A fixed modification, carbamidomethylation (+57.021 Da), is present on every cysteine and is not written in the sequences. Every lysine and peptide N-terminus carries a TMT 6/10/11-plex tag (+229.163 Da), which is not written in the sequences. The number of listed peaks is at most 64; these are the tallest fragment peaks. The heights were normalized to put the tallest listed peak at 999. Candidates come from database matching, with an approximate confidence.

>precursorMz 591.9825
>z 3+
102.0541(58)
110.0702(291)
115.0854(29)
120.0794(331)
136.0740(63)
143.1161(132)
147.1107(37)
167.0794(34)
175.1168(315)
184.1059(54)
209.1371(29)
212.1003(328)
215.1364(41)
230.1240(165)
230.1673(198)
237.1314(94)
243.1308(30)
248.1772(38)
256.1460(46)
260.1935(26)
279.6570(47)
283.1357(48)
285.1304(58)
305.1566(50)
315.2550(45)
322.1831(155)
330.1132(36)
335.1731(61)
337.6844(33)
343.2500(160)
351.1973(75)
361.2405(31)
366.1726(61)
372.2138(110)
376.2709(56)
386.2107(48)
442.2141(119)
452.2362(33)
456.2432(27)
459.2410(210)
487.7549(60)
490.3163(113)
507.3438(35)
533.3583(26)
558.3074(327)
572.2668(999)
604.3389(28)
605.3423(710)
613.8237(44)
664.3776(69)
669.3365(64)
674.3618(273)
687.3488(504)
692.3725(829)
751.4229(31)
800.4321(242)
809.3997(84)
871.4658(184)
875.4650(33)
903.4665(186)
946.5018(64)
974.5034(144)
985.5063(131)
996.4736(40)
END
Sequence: LFDSPNALEVHFR - secure
Modifications: only the fixed ones
Calculated monoisotopic mass: 1772.9413 Da
Precursor mass error: -8.8 ppm
Cleavages seen: 12 of 12
Annotated peaks: 175.1168 -> y_1 | 322.1831 -> y_2 | 459.2410 -> y_3 | 230.1240 -> y_3++ | 558.3074 -> y_4 | 279.6570 -> y_4++ | 687.3488 -> y_5 | 800.4321 -> y_6 | 871.4658 -> y_7 | 985.5063 -> y_8 | 343.2500 -> b_1 | 490.3163 -> b_2 | 605.3423 -> b_3 | 692.3725 -> b_4 | 903.4665 -> b_6 | 974.5034 -> b_7 | 305.1566 -> y_2-NH3 | 442.2141 -> y_3-NH3 | 669.3365 -> y_5-H2O | 335.1731 -> y_5-H2O++ | 674.3618 -> b_4-H2O | 315.2550 -> a_1 | 664.3776 -> a_4 | 946.5018 -> a_7 | 184.1059 -> internal PN-CO | 209.1371 -> internal VH-CO | 212.1003 -> internal PN | 215.1364 -> internal LE-CO | 237.1314 -> internal VH | 243.1308 -> internal LE | 283.1357 -> internal PNA | 285.1304 -> internal HF | 366.1726 -> internal EVH | 102.0541 -> imm E | 110.0702 -> imm H | 120.0794 -> imm F | 230.1673 -> cleaved tag

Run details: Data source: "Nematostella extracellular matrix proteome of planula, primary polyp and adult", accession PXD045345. The material is from Nematostella vectensis. The study defines the extracellular matrix proteome (matrisome) of the sea anemone Nematostella vectensis and how it changes across life stages. Decellularized mesoglea from planula larvae (3 dpf), primary polyps (10 dpf) and adults was analysed in biological triplicates by TMT9plex quantitative proteomics with high pH fractionation. Conditions of this sample: material: decellularized mesoglea (extracellular matrix). Proteolytic enzyme: trypsin. Acquisition instrument: Q Exactive.